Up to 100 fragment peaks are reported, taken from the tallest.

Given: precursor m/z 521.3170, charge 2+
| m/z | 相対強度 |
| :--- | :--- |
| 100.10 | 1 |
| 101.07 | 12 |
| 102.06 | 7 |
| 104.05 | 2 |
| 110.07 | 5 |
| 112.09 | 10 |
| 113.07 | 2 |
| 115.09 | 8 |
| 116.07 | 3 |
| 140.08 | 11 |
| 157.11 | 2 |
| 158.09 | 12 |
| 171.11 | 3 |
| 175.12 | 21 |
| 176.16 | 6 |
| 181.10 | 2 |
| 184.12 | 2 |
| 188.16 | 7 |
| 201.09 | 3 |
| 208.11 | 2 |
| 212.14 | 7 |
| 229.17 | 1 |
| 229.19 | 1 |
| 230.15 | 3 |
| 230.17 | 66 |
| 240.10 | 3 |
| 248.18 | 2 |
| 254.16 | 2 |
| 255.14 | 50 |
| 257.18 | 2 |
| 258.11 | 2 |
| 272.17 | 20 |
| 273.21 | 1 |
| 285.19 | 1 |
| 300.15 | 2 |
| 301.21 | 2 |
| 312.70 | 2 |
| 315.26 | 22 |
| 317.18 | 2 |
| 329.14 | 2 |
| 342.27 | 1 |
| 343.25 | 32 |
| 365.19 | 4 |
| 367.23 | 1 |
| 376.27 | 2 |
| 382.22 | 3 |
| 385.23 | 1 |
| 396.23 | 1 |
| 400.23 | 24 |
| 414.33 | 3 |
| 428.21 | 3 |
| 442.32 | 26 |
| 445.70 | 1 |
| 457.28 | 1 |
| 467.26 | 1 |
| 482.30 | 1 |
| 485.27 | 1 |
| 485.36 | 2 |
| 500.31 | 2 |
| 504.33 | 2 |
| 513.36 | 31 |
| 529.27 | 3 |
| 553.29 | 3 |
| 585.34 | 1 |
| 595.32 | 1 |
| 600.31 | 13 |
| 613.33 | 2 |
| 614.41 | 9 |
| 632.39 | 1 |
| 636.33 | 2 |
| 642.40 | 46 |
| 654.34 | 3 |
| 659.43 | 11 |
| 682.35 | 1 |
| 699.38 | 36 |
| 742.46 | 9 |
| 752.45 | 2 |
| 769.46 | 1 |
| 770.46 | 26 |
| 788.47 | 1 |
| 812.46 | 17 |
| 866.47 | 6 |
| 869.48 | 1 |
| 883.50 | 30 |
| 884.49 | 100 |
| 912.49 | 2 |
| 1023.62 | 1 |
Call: [+229.1629]-IVAEQPR
Confidence: 0.99
Modified residues: a TMT 6/10/11-plex tag on the N-terminus
Formula: C43[13C]4H81N12[15N]O13
Precursor error: +1.3 ppm
Matched intensity: 64%
Bond coverage: 6 of 6
Source protein: Tudor domain-containing protein (NEMVEDRAFT_v1g214512, A7SMF2)
Species: Nematostella vectensis
Residues the ladder does not order: none
Fragment matches:
101.07,immonium Q
102.06,immonium E
112.09,immonium R-17
157.11,y1-18
158.09,y1-17
171.11,VA internal
175.12,y1
201.09,AE internal
230.17,cleaved tag
240.10,EQ-18 internal
254.16,y2-18
255.14,y2-17
258.11,EQ internal
272.17,y2
300.15,VAE internal
315.26,a1
329.14,AEQ internal
343.25,b1
382.22,y3-18
400.23,y3
414.33,a2
428.21,VAEQ internal
442.32,b2
485.36,a3
513.36,b3
529.27,y4
600.31,y5
614.41,a4
642.40,b4
682.35,y6-17
699.38,y6
742.46,a5
752.45,b5-18
770.46,b5

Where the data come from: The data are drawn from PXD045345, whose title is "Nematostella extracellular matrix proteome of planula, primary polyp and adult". organism=Nematostella vectensis. Experimental condition: material: decellularized mesoglea (extracellular matrix). The digest was prepared with trypsin. Instrument: Q Exactive.